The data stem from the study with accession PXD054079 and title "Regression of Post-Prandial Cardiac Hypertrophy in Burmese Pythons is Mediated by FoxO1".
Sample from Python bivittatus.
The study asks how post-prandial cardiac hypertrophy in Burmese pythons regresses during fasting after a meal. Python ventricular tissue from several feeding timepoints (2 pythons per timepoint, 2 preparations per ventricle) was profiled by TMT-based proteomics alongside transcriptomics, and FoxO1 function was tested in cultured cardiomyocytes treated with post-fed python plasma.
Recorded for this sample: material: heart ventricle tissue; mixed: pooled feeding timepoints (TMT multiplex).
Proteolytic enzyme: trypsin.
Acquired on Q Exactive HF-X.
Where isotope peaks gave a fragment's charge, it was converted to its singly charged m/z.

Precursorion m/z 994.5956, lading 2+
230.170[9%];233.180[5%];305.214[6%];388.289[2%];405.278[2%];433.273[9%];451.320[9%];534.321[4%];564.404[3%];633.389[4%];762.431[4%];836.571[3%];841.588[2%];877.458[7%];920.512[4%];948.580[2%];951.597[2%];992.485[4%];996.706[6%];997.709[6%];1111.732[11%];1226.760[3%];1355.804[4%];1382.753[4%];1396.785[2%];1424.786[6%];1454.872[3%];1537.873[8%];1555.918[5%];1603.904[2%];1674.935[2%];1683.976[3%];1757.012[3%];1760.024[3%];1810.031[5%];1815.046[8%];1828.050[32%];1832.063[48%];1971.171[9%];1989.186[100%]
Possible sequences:
* (tmtpro)-QTVEDDK(tmtpro)LK(tmtpro) (99%)
Theoretical neutral mass: 1987.1771 Da; Mass error: -0.2 ppm; Intensity explained: 30%; Protein's organism: Python bivittatus; Order not fixed by the main ion series: none
Fragment annotation: y4 (1111.732); y1 (451.320); b1 (433.273); b8 (1537.873); b5 (877.458); y3 M+1 (997.709); whole tag (305.214); b7 (1424.786); y3 (996.706); y8 (1555.918); y6 (1355.804); b2 (534.321); b6 (992.485); b3 (633.389); b4 (762.431); y5 (1226.760); y2 (564.404); y7 (1454.872); a7 (1396.785); a1 (405.278)